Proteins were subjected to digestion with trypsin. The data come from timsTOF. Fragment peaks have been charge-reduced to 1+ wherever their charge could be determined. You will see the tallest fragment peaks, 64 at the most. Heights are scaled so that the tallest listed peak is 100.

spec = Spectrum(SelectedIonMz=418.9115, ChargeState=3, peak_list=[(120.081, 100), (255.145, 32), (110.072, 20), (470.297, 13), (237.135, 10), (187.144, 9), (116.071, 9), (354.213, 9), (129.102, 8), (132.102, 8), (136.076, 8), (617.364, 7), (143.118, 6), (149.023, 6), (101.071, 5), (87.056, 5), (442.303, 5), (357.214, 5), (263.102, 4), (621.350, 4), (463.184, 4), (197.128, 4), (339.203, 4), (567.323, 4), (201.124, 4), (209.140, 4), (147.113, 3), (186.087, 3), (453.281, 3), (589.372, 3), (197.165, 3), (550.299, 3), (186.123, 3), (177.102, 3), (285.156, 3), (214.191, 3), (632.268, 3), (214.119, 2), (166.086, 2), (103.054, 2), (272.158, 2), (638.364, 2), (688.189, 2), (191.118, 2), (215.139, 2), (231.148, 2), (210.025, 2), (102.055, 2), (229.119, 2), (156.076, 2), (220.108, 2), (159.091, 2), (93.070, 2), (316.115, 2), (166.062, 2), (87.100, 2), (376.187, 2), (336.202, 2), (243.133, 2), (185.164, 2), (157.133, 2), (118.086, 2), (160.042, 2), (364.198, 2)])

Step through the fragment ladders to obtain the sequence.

Neutral precursor mass: 1253.713 Da, from m/z 418.9115 at charge 3+.

Starting from water plus a proton (19.018), the y series reads from the C-terminus:
y1 118.086: +99.068 = V
y2 255.145: +137.059 = H
y3 354.213: +99.068 = V
y4 453.281: +99.068 = V
y5 567.323: +114.042 = N
y6 638.364: +71.041 = A
Final y -> MH+: 616.36 = a stretch of undetermined residues

The b series goes from the N-terminus, and its starting value is a proton (1.007):
b(n) 357.214: +356.207 = a stretch of undetermined residues
b(n) 470.297: +113.083 = L/I
b(n) 617.364: +147.067 = F

The steps fix [356.207 Da]LFANVVHV, where a mass stands for residues that they leave open. I and L are not distinguished.

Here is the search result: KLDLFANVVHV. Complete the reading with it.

356.207: KLD, 356.206 by calculation
Total: 1253.713 Da calculated, 1253.713 Da from the precursor.

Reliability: 99%
Assigned peaks: 87.06 imm. N; 110.07 imm. H; 118.09 y1; 120.08 imm. F; 186.09 AN internal; 186.12 NV-CO internal; 201.12 LD-CO internal; 214.12 NV internal; 214.19 a2; 229.12 LD internal; 237.14 y2-H2O; 255.15 y2; 285.16 ANV internal; 336.20 y3-H2O; 339.20 b3-H2O; 354.21 y3; 357.21 b3; 376.19 DLF internal; 442.30 a4; 453.28 y4; 470.30 b4; 550.30 y5-NH3; 567.32 y5; 589.37 a5; 617.36 b5; 638.36 y6